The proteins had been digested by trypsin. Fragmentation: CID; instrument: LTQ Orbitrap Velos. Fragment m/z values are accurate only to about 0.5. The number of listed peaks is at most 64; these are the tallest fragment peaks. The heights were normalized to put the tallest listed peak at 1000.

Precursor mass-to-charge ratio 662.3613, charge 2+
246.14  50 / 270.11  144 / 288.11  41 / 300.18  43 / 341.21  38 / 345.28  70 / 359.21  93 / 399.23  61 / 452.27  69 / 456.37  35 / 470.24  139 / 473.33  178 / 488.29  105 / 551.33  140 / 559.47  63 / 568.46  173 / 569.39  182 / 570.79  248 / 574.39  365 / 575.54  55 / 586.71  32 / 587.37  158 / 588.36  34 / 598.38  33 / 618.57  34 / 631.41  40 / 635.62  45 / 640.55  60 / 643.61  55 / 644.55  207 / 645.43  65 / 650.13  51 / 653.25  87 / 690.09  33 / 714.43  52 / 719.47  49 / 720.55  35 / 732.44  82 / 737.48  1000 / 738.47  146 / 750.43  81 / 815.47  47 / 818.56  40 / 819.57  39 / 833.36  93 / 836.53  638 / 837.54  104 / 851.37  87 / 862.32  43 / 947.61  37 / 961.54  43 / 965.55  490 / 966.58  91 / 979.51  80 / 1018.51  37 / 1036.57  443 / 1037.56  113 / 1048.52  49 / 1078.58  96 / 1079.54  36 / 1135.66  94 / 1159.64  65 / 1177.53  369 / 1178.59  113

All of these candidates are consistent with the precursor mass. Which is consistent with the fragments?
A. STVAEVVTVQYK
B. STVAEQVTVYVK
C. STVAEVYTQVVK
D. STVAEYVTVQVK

(C)
b and y ions matched: 12 for A, 12 for B, 20 for C and 16 for D.

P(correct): 99%
Identified fragments: y2 = 246.14; y3 = 345.28; y4 = 473.33; y5 = 574.39; y6 = 737.48; y7 = 836.53; y8 = 965.55; y9 = 1036.57; y10 = 1135.66; y10^2 = 568.46; b3 = 288.11; b4 = 359.21; b5 = 488.29; b6 = 587.37; b7 = 750.43; b8 = 851.37; b9 = 979.51; b10 = 1078.58; b11 = 1177.53; y4-NH3 = 456.37; y6-H2O = 719.47; y7-H2O = 818.56; y8-H2O = 947.61; y9-H2O = 1018.51; b3-H2O = 270.11; b4-H2O = 341.21; b5-H2O = 470.24; b6-H2O = 569.39; b7-H2O = 732.44; b8-H2O = 833.36; b9-H2O = 961.54; b11-H2O = 1159.64; parent-H2O^2 = 653.25; y5 iso1 = 575.54; b6 iso1 = 588.36; y6 iso1 = 738.47; y7 iso1 = 837.54; y8 iso1 = 966.58; y9 iso1 = 1037.56; b10 iso1 = 1079.54; b11 iso1 = 1178.59